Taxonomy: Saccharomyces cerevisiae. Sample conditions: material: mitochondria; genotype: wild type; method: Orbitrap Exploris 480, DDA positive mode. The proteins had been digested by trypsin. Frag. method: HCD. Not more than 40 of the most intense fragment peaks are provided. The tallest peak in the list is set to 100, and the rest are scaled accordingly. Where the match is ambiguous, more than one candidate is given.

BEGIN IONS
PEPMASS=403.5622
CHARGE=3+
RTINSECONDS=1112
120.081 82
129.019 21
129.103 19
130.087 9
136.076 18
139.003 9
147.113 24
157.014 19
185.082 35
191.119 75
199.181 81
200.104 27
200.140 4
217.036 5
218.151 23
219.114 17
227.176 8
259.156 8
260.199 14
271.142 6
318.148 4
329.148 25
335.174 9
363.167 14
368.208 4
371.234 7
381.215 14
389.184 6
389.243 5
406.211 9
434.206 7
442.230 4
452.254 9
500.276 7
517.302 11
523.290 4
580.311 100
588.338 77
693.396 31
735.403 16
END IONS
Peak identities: 147.113 = y1, 260.199 = y2, 389.243 = y3, 517.302 = y4, 259.156 = y4^2, 129.103 = y1-H2O, 130.087 = y1-NH3, 371.234 = y3-H2O, 500.276 = y4-NH3
First choice: LQLAHEQELK (highly likely, 90%)
PTMs: none
Molecular formula: C53H89N15O17
Calculated mass: 1207.6561 Da
Intensity explained: 12%
Bonds covered: 4 of 9
Species: Saccharomyces cerevisiae
Neutral mass: 1207.665 Da
Order not fixed by the main ion series: L1-E6